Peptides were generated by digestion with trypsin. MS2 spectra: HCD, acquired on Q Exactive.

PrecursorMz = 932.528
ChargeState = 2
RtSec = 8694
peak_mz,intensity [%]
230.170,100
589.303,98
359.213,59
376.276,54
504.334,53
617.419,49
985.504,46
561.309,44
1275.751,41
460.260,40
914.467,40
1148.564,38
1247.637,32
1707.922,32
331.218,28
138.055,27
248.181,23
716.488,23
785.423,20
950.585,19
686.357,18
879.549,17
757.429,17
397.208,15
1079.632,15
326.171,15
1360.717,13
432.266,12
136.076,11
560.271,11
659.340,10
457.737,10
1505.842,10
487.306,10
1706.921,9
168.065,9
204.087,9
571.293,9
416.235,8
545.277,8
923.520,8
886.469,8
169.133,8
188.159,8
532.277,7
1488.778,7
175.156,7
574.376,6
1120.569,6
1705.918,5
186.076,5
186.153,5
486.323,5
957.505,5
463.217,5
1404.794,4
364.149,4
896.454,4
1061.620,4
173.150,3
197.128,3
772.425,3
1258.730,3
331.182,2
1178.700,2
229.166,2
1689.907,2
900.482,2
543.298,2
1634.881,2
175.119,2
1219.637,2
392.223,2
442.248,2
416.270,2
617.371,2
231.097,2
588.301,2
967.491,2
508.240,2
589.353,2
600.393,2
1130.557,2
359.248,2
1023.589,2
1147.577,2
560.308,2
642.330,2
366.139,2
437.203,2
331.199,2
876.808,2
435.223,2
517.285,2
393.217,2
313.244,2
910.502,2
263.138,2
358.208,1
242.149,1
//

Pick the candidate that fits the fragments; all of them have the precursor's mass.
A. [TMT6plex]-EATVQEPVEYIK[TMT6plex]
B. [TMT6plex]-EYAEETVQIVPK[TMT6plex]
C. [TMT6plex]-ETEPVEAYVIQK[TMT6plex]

C; [TMT6plex]-ETEPVEAYVIQK[TMT6plex].

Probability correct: 0.99
Peak identities:
| m/z | ion |
|---|---|
| 136.076 | immonium Y |
| 169.133 | internal PV-CO |
| 197.128 | internal PV |
| 230.170 | intact tag |
| 231.097 | internal TE |
| 242.149 | internal IQ |
| 263.138 | internal YV |
| 326.171 | internal EPV |
| 331.218 | a1 |
| 359.213 | b1 |
| 359.248 | y1-NH3 |
| 364.149 | internal EAY |
| 376.276 | y1 |
| 397.208 | internal PVEA |
| 432.266 | a2 |
| 442.248 | b2-H2O |
| 460.260 | b2 |
| 463.217 | internal VEAY |
| 486.323 | y2-H2O |
| 487.306 | y2-NH3 |
| 504.334 | y2 |
| 560.271 | internal PVEAY |
| 561.309 | a3 |
| 571.293 | b3-H2O |
| 589.303 | b3 |
| 600.393 | y3-NH3 |
| 617.419 | y3 |
| 659.340 | internal PVEAYV |
| 686.357 | b4 |
| 716.488 | y4 |
| 757.429 | a5 |
| 785.423 | b5 |
| 879.549 | y5 |
| 886.469 | a6 |
| 896.454 | b6-H2O |
| 914.467 | b6 |
| 923.520 | precursor-H2O^2+ |
| 950.585 | y6 |
| 957.505 | a7 |
| 967.491 | b7-H2O |
| 985.504 | b7 |
| 1061.620 | y7-H2O |
| 1079.632 | y7 |
| 1120.569 | a8 |
| 1130.557 | b8-H2O |
| 1148.564 | b8 |
| 1178.700 | y8 |
| 1219.637 | a9 |
| 1247.637 | b9 |
| 1258.730 | y9-NH3 |
| 1275.751 | y9 |
| 1360.717 | b10 |
| 1404.794 | y10 |
| 1488.778 | b11 |
| 1505.842 | y11 |